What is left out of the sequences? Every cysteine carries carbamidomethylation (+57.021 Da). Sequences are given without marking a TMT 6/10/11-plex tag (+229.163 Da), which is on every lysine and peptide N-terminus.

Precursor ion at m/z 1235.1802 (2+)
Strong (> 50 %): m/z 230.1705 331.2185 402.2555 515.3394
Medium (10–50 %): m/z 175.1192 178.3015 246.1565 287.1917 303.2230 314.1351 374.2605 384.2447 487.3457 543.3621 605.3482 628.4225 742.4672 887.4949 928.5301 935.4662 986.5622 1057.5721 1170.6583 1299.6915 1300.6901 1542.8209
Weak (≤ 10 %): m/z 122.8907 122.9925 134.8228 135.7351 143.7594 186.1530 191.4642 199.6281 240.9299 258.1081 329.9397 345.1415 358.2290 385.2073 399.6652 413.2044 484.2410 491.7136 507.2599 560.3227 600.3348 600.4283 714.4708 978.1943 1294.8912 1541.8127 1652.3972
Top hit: TALINADELPTDVASGEALLAR 99%
Monoisotopic mass: 2468.3325 Da
Error: +5.4 ppm
Organism: Mus musculus
Residues the ladder does not order: A6-D7, P10-D12, A14-E17, A18-L20
Identified fragments: 175.1192 -> y(1); 230.1705 -> cleaved tag; 246.1565 -> y(2); 258.1081 -> internal GEA; 303.2230 -> a(1); 314.1351 -> internal PTD; 331.2185 -> b(1); 345.1415 -> internal ASGE; 374.2605 -> a(2); 384.2447 -> b(2)-H2O; 402.2555 -> b(2); 413.2044 -> internal PTDV; 484.2410 -> internal PTDVA; 487.3457 -> a(3); 515.3394 -> b(3); 543.3621 -> y(5); 600.4283 -> a(4); 628.4225 -> b(4); 714.4708 -> a(5); 742.4672 -> b(5); 887.4949 -> y(9); 928.5301 -> b(7); 986.5622 -> y(10); 1057.5721 -> b(8); 1170.6583 -> b(9); 1299.6915 -> y(13); 1300.6901 -> y(13) 13C; 1541.8127 -> y(15); 1542.8209 -> y(15) 13C

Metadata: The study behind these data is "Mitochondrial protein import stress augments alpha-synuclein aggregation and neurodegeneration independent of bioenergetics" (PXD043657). The sample was sourced from Mus musculus. Recorded for this sample: material: spinal cord, Triton X-100 insoluble fraction; extract: 0.5% Triton X-100 insoluble fraction. The proteins had been digested by trypsin. Instrument used: Orbitrap Fusion Lumos.